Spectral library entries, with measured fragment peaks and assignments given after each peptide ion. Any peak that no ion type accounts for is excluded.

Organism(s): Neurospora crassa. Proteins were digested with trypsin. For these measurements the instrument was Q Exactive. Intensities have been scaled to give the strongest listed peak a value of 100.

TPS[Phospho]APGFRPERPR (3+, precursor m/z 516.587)
112.0880, 21 <imm R-NH3>
120.0810, 100 <imm F>
157.1090, 28 <y1-H2O+>
171.1130, 49 <a2+>
175.1190, 84 <y1+>
181.0970, 26 <b2-H2O+>
199.1080, 80 <b2+>
268.1300, 27 <b3-H3PO4+>
272.1720, 17 <y2+>
547.3090, 21 <y9-H2O++>
547.8000, 45 <y9-NH3++>
556.3120, 81 <y9++>
583.3180, 25 <y10-NH3++>
591.8270, 34 <y10++>
626.3410, 100 <y11-H3PO4++>
654.3680, 18 <y5+>
674.8670, 25 <y12-H3PO4++>
Match probability: 0.98

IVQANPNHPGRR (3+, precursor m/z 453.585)
101.0710, 26 <imm Q>
110.0720, 77 <imm H>
112.0870, 23 <imm R-NH3>
127.0860, 7 <int PG-CO>
155.0810, 16 <int PG>
157.1090, 10 <y1-H2O+>
158.0920, 15 <y1-NH3+>
172.1080, 9 <int QA-CO>
175.1190, 90 <y1+>
185.1650, 100 <a2+>
200.1020, 13 <int QA>
212.1030, 12 <int NP>
213.1590, 16 <b2+>
228.1340, 12 <int VQ>
349.1620, 8 <int PNH>
408.7150, 18 <y7-NH3++>
417.2280, 60 <y7++>
465.7360, 10 <y8-NH3++>
468.2680, 30 <y4-NH3+>
474.2500, 22 <y8++>
485.2940, 24 <y4+>
509.7670, 54 <y9++>
565.2850, 53 <y10-NH3++>
573.7970, 84 <y10++>
614.8190, 8 <y11-NH3++>
623.3310, 41 <y11++>
816.4250, 15 <y7-NH3+>
Match probability: 0.99